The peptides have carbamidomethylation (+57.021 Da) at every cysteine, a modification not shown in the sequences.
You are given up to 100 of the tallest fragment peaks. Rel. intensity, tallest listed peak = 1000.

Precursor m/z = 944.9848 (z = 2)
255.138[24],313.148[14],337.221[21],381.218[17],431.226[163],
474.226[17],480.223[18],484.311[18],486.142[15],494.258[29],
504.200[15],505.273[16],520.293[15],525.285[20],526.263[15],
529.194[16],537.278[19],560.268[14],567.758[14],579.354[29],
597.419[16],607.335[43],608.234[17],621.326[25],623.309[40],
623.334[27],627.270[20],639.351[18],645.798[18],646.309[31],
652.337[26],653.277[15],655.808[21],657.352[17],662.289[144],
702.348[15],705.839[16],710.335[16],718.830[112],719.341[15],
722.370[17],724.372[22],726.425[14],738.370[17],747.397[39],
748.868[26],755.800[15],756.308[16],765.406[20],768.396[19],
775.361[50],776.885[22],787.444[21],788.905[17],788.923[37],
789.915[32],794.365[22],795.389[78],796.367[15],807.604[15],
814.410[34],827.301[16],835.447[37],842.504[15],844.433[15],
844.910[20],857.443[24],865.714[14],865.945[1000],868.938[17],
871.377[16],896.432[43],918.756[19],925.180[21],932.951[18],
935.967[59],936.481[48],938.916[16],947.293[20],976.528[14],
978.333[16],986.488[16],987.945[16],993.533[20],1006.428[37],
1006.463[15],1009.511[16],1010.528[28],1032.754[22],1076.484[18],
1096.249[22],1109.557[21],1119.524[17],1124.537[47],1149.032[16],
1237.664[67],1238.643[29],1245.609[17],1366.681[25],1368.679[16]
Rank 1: SAPGPLELDLTGDLESFK (almost certain, 99%)
Elemental formula: C84H133N19O30
Precursor mass error: +4.5 ppm
Share of listed intensity explained: 44%
Backbone bonds with an ion: 11 of 17
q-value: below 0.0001
Protein: Rho GDP-dissociation inhibitor 1 (ARHGDIA, P52565)
Organism: Homo sapiens
Observed mass: 1887.955 Da
Cleavage: one end was not made by the enzyme
Peaks accounted for: 313.148 (b4+) | 381.218 (y3+) | 494.258 (PGPLE internal) | 505.273 (y9++) | 623.334 (y5+) | 652.337 (b7+) | 738.370 (y6+) | 747.397 (b8-H2O+) | 765.406 (b8+) | 788.905 (y14++) | 795.389 (y7+) | 857.443 (y16-NH3++) | 865.945 (y16++) | 896.432 (y8+) | 935.967 (precursor-H2O++) | 936.481 (precursor-NH3++) | 993.533 (b10+) | 1009.511 (y9+) | 1124.537 (y10+) | 1366.681 (y12+)

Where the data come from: The sample material stems from Homo sapiens. The sample: material: esophagogastric junction tissue. Digestion protease: trypsin. Which instrument? autoflex.